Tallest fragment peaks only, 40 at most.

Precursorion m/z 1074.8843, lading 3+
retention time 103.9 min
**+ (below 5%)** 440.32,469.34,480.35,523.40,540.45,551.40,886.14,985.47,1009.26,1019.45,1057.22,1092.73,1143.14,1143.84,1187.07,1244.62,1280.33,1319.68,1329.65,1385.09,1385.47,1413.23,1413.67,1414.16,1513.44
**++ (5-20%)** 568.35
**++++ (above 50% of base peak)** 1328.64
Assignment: VVAQGLPADSTPLSAVMTPRPDTMLPTDSVR
Confidence: 0.60
Other possibilities: none close
Neutral mass: 3221.631 Da
Assignments: 568.35 b6 | 985.47 y28(3+) | 1009.26 y29(3+) | 1187.07 y22(2+) | 1328.64 y25(2+) | 1413.67 y27(2+)

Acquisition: Sample: Prymnesium parvum. Recorded for this sample: strain: 12B1; material: lyophilized cell pellet; extract: tryptic peptides (urea/SDS lysate). Peptides were generated by digestion with trypsin. Instrument = Orbitrap Fusion; fragmentation = CID. Fragment masses are of low resolution, good to about 0.5 m/z.